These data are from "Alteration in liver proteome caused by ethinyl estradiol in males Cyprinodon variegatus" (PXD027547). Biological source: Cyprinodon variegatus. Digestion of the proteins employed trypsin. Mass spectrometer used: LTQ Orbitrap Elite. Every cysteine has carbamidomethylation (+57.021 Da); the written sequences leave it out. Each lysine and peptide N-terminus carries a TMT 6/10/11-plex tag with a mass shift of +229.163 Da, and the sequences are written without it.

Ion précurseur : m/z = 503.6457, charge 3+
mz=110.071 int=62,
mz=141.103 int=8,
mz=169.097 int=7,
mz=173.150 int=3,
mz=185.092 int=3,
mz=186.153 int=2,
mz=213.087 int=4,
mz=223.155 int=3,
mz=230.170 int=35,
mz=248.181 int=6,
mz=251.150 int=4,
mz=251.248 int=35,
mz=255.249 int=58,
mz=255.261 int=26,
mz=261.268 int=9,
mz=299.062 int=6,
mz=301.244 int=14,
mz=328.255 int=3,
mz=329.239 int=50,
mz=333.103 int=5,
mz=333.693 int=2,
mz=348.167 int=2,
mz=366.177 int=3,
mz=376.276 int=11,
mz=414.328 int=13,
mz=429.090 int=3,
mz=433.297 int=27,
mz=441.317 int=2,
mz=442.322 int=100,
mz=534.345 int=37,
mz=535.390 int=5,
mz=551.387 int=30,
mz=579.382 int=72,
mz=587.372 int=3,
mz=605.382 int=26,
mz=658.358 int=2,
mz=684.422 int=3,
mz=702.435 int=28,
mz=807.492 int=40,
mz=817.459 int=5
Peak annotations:
- 442.322: b2
- 579.382: b3
- 110.071: imm H
- 329.239: b1
- 807.492: b5
- 534.345: y3
- 230.170: whole tag
- 551.387: a3
- 702.435: y5
- 433.297: y2
- 605.382: y4
- 301.244: a1
- 414.328: a2
- 376.276: y1
- 141.103: internal-PA-CO
- 169.097: internal-PA
- 817.459: y6
- 213.087: internal-DP
- 251.150: internal-IH
- 185.092: internal-DP-CO
- 366.177: internal-HID
- 223.155: internal-IH-CO
- 587.372: y4-H2O
- 684.422: y5-H2O
Likeliest peptide: VIHIDPATGK (0.99)
PTMs: only the fixed ones; Calculated monoisotopic mass: 1507.9128 Da; Error: +1.6 ppm; Explained intensity: 77%; Bonds covered: 9 of 9; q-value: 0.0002; Residues whose order the peaks leave open: none